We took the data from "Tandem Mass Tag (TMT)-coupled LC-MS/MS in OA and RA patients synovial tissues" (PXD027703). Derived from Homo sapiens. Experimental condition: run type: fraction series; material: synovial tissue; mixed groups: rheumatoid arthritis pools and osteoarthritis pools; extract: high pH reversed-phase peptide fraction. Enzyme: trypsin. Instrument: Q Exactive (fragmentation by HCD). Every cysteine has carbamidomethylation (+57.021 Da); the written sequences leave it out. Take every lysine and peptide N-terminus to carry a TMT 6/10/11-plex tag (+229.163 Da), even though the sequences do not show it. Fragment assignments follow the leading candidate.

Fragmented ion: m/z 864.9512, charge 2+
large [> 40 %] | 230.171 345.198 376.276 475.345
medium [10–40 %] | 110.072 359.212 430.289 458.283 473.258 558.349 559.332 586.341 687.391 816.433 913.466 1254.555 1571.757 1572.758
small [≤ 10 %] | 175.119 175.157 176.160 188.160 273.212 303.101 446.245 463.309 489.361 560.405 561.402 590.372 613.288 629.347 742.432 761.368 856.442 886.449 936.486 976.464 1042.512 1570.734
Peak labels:
376.276 → y1 +K
475.345 → y2 +V
590.372 → y3 +D
913.466 → y5 +CY
1042.512 → y6 +E
345.198 → b1 +D
458.283 → b2 +L
559.332 → b3 +T
687.391 → b4 +Q
816.433 → b5 +E
976.464 → b6 +C
1254.555 → b8 +YD
430.289 → a2
856.442 → prec-NH3^2
230.171 → cleaved tag
Peptide: DLTQECYDVK
Est. probability: 0.99
Modifications: only the fixed ones; Molecular formula: C69[13C]8H123N15[15N]2O25S; Theoretical neutral mass: 1727.8806 Da; Precursor mass error: +4.2 ppm; Matched intensity: 62%; Bonds covered: 9 of 9; Source protein: Scavenger receptor class A member 3 (SCARA3, Q6AZY7); Position in protein: 208-217; Protein's organism: Homo sapiens; Precursor neutral mass: 1727.888 Da; Stretches of unproven order: none